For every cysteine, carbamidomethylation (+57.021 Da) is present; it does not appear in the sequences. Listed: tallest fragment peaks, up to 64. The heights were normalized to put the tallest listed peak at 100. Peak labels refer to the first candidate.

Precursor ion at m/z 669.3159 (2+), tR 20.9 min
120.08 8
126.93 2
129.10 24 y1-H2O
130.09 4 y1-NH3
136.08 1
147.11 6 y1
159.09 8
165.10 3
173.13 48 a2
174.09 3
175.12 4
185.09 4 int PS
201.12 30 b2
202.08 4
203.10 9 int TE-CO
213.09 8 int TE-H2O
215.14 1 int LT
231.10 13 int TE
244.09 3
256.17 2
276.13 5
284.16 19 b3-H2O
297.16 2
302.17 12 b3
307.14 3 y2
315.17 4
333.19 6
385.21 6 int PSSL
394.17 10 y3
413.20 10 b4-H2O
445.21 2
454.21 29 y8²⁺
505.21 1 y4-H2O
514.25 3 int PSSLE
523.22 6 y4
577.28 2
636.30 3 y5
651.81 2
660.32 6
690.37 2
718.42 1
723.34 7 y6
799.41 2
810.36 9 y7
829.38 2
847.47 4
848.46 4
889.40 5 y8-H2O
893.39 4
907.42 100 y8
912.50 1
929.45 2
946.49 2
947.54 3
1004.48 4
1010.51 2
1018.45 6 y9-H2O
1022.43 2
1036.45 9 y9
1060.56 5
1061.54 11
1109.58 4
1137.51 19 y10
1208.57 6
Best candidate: SLTEPSSLESCK
Assignment confidence: secure
PTMs: only the fixed ones; Monoisotopic mass: 1336.6180 Da; Error: -0.6 ppm; Matched intensity: 76%; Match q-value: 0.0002; Order taken from the database: S1-L2

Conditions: Digested with trypsin. Fragmentation: HCD.